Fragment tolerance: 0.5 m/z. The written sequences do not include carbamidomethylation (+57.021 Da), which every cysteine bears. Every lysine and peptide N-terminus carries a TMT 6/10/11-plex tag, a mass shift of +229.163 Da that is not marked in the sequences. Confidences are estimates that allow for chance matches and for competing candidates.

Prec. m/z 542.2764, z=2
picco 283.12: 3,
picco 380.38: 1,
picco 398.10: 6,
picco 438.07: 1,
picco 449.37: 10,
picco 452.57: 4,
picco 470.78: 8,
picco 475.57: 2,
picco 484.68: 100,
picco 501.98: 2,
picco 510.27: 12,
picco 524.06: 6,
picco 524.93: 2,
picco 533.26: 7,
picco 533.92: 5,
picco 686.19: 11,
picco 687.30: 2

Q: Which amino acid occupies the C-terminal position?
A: P, proline.

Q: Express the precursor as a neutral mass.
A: 1082.538 Da, obtained as 2 × (m/z − 1.00728).

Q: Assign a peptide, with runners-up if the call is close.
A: AHTM[Oxidation]PNAP
Probability correct: 0.98
Close rivals: none close

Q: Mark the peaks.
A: 283.12 y3-H2O, 398.10 y4, 449.37 b6 2+, 484.68 b7 2+, 533.26 precursor-H2O 2+, 686.19 b4, 687.30 b4 M+1

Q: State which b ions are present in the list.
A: b4, b6 and b7.